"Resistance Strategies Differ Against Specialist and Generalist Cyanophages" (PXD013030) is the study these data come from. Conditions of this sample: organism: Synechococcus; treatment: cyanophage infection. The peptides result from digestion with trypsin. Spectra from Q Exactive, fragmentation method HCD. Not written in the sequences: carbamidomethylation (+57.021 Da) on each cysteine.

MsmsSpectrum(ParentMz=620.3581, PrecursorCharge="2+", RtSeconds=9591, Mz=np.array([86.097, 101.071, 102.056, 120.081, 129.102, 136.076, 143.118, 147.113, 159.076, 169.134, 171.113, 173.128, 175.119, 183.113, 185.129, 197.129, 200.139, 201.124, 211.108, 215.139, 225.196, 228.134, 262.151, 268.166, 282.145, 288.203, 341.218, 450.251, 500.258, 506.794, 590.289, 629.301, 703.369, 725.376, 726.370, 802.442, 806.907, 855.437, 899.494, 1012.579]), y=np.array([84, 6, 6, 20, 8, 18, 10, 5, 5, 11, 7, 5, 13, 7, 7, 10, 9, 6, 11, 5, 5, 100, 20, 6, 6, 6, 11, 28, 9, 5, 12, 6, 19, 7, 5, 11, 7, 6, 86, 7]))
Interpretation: LNLPVINVDSR (prob. 0.99)
Modifications: none; Formula: C54H94N16O17; Error: +2.7 ppm; Share of listed intensity explained: 71%; Precursor neutral mass: 1238.702 Da; Order not shown by the fragments: L1-N2, N7-D9
Annotated peaks:
228.134 → b2
899.494 → y8
86.097 → imm L/I
450.251 → y8^2
262.151 → y2
703.369 → y6
175.119 → y1
590.289 → y5
341.218 → b3
211.108 → b2-NH3
802.442 → y7
169.134 → internal PV-CO
197.129 → internal PV
200.139 → a2
1012.579 → y9
506.794 → y9^2